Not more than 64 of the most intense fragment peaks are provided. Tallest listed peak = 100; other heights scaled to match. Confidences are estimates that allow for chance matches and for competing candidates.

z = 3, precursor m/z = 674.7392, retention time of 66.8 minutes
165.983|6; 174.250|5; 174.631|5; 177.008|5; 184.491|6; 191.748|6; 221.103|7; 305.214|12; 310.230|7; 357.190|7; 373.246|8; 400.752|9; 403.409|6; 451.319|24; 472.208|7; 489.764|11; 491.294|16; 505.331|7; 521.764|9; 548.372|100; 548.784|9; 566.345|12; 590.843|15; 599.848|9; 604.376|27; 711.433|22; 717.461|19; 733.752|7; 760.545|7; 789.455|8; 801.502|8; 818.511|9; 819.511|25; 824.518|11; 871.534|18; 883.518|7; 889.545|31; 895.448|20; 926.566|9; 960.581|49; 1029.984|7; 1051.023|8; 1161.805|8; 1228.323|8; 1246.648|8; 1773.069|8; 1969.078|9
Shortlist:
1) (tmtpro)-WILTAAHTLYPK(tmtpro) (secure)
Modifications: a TMTpro tag on the N-terminus and a TMTpro tag on K12; Chemical formula: C85[13C]14H154N18[15N]4O22; Precursor mass error: -0.1 ppm; Matched intensity: 56%; Measured neutral mass: 2021.196 Da; Residues whose order the peaks leave open: H7-T8
Identified fragments: 305.21 (cleaved tag), 451.32 (y1), 491.29 (b1), 548.37 (y2), 590.84 (b8-H2O 2+), 599.85 (b8 2+), 604.38 (b2), 711.43 (y3), 717.46 (b3), 818.51 (b4), 824.52 (y4), 871.53 (b5-H2O), 889.55 (b5), 960.58 (b6)

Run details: The specimen is from Homo sapiens. Conditions of this sample: strain: IMR-90; material: lung fibroblast culture supernatant (secretome); method: TMT multiplexed, Orbitrap Fusion Lumos; extract: tryptic peptides. The digest was prepared with trypsin.